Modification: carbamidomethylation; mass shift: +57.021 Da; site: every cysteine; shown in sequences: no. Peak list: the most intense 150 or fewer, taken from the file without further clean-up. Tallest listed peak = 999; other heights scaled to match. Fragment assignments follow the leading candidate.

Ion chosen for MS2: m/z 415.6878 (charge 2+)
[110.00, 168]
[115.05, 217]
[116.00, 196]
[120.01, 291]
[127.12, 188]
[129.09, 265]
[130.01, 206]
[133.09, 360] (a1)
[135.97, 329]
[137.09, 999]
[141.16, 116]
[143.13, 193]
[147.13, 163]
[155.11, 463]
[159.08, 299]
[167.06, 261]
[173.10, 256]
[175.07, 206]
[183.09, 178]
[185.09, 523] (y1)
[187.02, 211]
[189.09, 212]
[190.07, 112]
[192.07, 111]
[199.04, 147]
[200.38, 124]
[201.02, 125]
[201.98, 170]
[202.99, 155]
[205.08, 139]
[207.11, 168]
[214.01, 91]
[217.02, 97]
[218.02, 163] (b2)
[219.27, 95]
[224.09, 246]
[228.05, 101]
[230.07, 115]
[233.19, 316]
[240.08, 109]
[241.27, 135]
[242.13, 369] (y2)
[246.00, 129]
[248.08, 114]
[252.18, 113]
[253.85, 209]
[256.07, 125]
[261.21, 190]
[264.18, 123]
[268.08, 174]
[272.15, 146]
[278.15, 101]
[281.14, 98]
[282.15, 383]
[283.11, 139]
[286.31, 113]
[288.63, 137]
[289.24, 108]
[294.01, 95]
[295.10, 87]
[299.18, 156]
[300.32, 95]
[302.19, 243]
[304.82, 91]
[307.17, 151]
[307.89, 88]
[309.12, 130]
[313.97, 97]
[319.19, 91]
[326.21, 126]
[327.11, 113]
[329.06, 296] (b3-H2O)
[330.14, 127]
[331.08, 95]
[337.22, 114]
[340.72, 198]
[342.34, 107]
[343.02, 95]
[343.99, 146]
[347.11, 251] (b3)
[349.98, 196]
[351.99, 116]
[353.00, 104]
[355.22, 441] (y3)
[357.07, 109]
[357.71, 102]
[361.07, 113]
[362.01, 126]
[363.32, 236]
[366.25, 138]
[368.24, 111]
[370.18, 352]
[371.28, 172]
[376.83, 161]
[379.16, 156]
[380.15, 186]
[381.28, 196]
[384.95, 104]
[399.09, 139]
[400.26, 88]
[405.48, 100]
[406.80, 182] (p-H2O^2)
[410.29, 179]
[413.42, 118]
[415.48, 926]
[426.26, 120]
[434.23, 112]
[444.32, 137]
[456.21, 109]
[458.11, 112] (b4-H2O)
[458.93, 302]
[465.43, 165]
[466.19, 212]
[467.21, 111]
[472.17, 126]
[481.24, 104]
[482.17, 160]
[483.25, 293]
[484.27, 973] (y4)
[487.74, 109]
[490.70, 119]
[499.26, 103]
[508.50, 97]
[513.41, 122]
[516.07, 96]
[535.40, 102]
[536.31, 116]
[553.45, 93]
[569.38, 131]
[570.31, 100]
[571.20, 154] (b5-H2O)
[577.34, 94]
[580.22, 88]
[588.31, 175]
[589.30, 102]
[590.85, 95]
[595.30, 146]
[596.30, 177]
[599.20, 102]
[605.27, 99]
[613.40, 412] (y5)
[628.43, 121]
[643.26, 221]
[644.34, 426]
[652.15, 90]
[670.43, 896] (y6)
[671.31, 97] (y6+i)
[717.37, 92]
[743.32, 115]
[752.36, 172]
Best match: CGEELGR(+10)
Confidence in the match: high
Mods: a heavy SILAC label on R7
Chemical formula: C25[13C]6H53N7[15N]4O13S
Monoisotopic mass: 829.3628 Da
Matched intensity: 19%
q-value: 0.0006
Organism: Homo sapiens
Precursor neutral mass: 829.361 Da
Stretches of unproven order: none

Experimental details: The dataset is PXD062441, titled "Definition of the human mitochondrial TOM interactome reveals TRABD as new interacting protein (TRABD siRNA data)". Organism of origin: Homo sapiens. The sample: strain: HEK293 Flp-In T-REx; material: whole cell lysate; medium: SILAC DMEM high glucose with 10% dialyzed FBS; time: 72 h after siRNA transfection; silac mix: TRABD siRNA versus non-targeting siRNA. The protease here was trypsin. Setup: Orbitrap Ascend, HCD. Fragment m/z values are accurate only to about 0.5.